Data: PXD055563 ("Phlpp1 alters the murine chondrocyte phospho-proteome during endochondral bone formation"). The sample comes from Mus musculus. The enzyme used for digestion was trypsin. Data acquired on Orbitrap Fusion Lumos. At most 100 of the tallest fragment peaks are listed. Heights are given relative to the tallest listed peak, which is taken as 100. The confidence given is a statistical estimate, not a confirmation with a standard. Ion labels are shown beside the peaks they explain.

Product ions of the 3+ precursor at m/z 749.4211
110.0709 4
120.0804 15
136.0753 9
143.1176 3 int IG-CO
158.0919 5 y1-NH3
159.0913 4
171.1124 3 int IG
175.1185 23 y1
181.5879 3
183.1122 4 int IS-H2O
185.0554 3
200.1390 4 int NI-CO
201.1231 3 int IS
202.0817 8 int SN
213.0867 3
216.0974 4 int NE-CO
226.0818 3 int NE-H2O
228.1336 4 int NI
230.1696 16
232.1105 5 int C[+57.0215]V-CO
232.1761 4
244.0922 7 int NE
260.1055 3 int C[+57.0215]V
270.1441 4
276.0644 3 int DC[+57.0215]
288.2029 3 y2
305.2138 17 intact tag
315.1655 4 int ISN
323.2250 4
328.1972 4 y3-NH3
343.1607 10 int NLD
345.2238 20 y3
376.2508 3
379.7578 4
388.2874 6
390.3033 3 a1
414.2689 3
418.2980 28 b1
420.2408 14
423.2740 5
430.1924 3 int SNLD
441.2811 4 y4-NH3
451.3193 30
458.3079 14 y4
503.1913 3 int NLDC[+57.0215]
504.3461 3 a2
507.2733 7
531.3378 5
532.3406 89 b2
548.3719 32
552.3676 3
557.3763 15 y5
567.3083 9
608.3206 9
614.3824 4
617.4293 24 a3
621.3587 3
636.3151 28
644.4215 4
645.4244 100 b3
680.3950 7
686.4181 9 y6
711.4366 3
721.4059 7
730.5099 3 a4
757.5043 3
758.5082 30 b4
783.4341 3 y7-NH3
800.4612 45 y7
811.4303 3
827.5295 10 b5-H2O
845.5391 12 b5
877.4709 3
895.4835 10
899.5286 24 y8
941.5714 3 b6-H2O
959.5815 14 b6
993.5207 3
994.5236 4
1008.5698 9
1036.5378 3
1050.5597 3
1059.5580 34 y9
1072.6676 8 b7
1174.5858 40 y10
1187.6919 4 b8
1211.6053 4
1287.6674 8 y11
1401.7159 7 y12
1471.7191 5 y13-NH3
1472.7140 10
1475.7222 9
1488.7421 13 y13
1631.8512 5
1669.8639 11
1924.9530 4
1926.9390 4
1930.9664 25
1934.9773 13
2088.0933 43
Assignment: [+304.2071]-LNIISNLDC[+57.0215]VNEVIGIR, probability 99%
Modified residues: a TMTpro tag on the N-terminus and carbamidomethylation on C9
Chemical formula: C91[13C]7H169N25[15N]2O30S
Monoisotopic mass: 2245.2425 Da
Mass error: -0.5 ppm
Share of listed intensity explained: 62%
Backbone bonds with an ion: 16 of 16
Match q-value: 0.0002
Order taken from the database: none